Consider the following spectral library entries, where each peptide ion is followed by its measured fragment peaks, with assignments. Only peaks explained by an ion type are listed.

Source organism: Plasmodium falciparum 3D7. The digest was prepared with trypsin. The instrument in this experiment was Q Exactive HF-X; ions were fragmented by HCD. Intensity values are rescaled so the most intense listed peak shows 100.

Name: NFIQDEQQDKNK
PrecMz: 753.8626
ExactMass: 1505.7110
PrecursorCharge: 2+
mz_array: [120.081, 129.103, 147.113, 234.124, 261.159, 262.120, 358.181, 375.204, 389.254, 504.285, 566.764, 615.308, 623.313, 632.349, 743.375, 760.400, 871.431, 872.411, 889.453, 986.459, 987.435, 1004.463, 1114.514, 1115.504, 1132.526, 1245.613]
intensity_array: [23, 20, 13, 100, 15, 65, 6, 35, 13, 8, 4, 7, 10, 7, 5, 5, 4, 4, 15, 5, 7, 30, 9, 30, 24, 21]
annotation: ["immonium F", "y1-H2O", "y1", "a2", "y2", "b2", "b3-NH3", "b3", "y3", "y4", "y9++", "y5-NH3", "y10++", "y5", "y6-NH3", "y6", "y7-H2O", "y7-NH3", "y7", "y8-H2O", "y8-NH3", "y8", "y9-H2O", "y9-NH3", "y9", "y10"]
Conf.: secure

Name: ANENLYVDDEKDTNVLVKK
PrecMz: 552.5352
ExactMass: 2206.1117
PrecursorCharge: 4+
mz_array: [169.062, 186.088, 275.208, 297.155, 315.167, 374.277, 487.360, 644.856, 702.381, 751.907, 833.443, 916.556]
intensity_array: [37, 61, 79, 100, 37, 45, 51, 26, 94, 73, 56, 38]
annotation: ["b2-NH3", "b2", "y2", "int(TNV-H2O)", "int(TNV)", "y3", "y4", "y11++", "y12++", "y13++", "y14++", "y8"]
Conf.: secure

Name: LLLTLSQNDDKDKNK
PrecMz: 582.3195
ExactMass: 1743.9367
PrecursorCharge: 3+
mz_array: [129.103, 130.086, 147.113, 187.145, 197.129, 199.181, 215.140, 227.176, 261.156, 302.172, 310.214, 328.223, 340.262, 389.250, 423.292, 441.309, 504.278, 587.768, 596.284, 632.373, 644.310, 652.829, 694.839, 703.351, 751.382, 759.894, 816.433, 862.425, 959.443, 976.467, 1087.498, 1174.545, 1191.570, 1304.633]
intensity_array: [16, 4, 7, 24, 7, 100, 16, 53, 16, 3, 11, 6, 4, 9, 2, 2, 5, 2, 9, 4, 4, 9, 3, 14, 6, 22, 3, 4, 4, 9, 2, 2, 12, 3]
annotation: ["y1-H2O", "y1-NH3", "y1", "int(LT-CO)", "int(LT-H2O)", "a2", "int(LT)", "b2", "y2", "int(TLS)", "int(LLT-H2O)", "int(LLT)", "b3", "y3", "b4-H2O", "b4", "y4", "y10-NH3++", "y10++", "y5", "y11-NH3++", "y11++", "y12-NH3++", "y12++", "y13-NH3++", "y13++", "y14++", "y7", "y8-NH3", "y8", "y9-NH3", "y10-NH3", "y10", "y11"]
Conf.: secure

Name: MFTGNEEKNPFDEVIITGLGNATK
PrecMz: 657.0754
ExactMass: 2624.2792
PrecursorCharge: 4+
mz_array: [187.144, 215.140, 248.160, 251.122, 279.116, 319.200, 360.157, 433.238, 469.208, 489.202, 490.264, 603.346, 660.370, 761.420, 770.323, 770.825, 874.504, 1051.460, 1052.456]
intensity_array: [8, 16, 16, 59, 29, 13, 16, 12, 14, 15, 46, 21, 93, 100, 15, 19, 43, 14, 16]
annotation: ["int(IT-CO)", "int(IT)", "y2", "a2", "b2", "y3", "int(PFD)", "y4", "b8++", "int(PFDE)", "y5", "y6", "y7", "y8", "b13++", "b13++ M+1", "y9", "b9", "b9 M+1"]
Conf.: secure

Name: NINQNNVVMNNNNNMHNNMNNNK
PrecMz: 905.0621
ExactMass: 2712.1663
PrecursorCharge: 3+
mz_array: [200.140, 228.135, 229.094, 243.109, 325.154, 328.164, 342.181, 357.157, 375.201, 427.233, 470.241, 489.244, 584.285, 620.288, 664.275, 681.297, 734.329, 780.372, 786.829, 797.398, 843.847, 848.369, 958.902, 985.429, 1008.443, 1113.978, 1116.475, 1122.493, 1227.007, 1230.529, 1235.033, 1327.554, 1344.565, 1458.617, 1555.601, 1572.657, 1669.644, 1686.691, 1800.705, 1817.759, 1899.758, 1916.779]
intensity_array: [100, 40, 13, 22, 6, 11, 9, 9, 9, 6, 7, 15, 6, 6, 5, 5, 13, 7, 8, 6, 11, 22, 21, 23, 9, 6, 7, 8, 6, 8, 5, 3, 4, 5, 3, 6, 4, 8, 6, 12, 5, 5]
annotation: ["a2", "b2", "int(NN)", "int(NQ)", "b3-NH3", "int(NNV)", "b3", "int(NQN)", "y3", "int(NNVV)", "b4", "y4", "b5", "y5", "y11-NH3++", "b6-NH3", "y6", "b7-NH3", "y13++", "b7", "y14++", "y7", "y16++", "y8", "y17++", "y19-NH3++", "y9", "y19++", "b21++", "y10", "y21-NH3++", "y11-NH3", "y11", "y12", "y13-NH3", "y13", "y14-NH3", "y14", "y15-NH3", "y15", "y16-NH3", "y16"]
Conf.: secure

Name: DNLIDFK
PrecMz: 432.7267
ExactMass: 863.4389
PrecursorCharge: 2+
mz_array: [84.082, 86.097, 88.040, 120.081, 129.103, 130.087, 147.113, 230.077, 294.182, 409.210, 522.294, 635.376]
intensity_array: [18, 100, 20, 25, 32, 18, 46, 34, 49, 25, 13, 8]
annotation: ["immonium K-NH3", "immonium L/I", "a1", "immonium F", "y1-H2O", "y1-NH3", "y1", "b2", "y2", "y3", "y4", "y5"]
Conf.: secure